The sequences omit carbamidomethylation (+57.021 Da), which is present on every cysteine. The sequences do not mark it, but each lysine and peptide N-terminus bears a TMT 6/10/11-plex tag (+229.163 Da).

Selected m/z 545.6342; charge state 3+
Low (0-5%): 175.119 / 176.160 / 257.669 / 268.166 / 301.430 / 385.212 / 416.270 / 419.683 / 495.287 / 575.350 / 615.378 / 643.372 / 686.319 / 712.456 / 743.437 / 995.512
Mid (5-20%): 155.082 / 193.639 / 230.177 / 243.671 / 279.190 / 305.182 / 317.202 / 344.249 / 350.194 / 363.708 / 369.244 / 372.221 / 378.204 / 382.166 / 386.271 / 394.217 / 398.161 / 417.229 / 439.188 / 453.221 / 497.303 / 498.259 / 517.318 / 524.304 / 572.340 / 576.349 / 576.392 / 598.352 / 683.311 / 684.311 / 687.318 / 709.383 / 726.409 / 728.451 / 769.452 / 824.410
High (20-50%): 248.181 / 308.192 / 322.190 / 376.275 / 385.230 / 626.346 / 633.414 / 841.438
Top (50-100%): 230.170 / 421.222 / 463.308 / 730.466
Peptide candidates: {"RQEM[+15.9949]DPGLSK": "highly likely"}
Formula: C63[13C]8H121N17[15N]2O22S
Theoretical neutral mass: 1633.8863 Da
Share of listed intensity explained: 46%
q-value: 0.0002
Source protein: Sorbin and SH3 domain-containing protein 2 (Sorbs2, Q3UTJ2)
Location: 766-775
Residues the ladder does not order: M4-D5
Labelled peaks: 193.639 = b1++, 230.170 = intact tag, 257.669 = b2++, 268.166 = internal PGL, 322.190 = b3++, 376.275 = y1, 386.271 = b1, 453.221 = b5++, 463.308 = y2, 497.303 = b2-NH3, 524.304 = precursor-CH4SO+++, 576.392 = y3, 615.378 = a3, 626.346 = b3-NH3, 633.414 = y4, 643.372 = b3, 712.456 = y5-H2O, 726.409 = b4-CH4SO, 730.466 = y5, 841.438 = b5-CH4SO, 995.512 = b7-CH4SO

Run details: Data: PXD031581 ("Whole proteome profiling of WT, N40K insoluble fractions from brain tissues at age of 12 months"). The sample was taken from Mus musculus. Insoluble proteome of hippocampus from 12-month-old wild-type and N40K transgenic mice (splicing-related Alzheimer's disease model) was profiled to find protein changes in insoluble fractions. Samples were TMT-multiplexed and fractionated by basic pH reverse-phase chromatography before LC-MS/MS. Recorded for this sample: run type: fraction series; material: hippocampus; time: 12 months of age; extract: RIPA-insoluble fraction (8 M urea, 2% SDS); tmt mix: wild type and N40K transgenic; fraction: 33. The protein sample was treated with trypsin for digestion. Mass spectrometer: Q Exactive HF. Fragmentation method: HCD.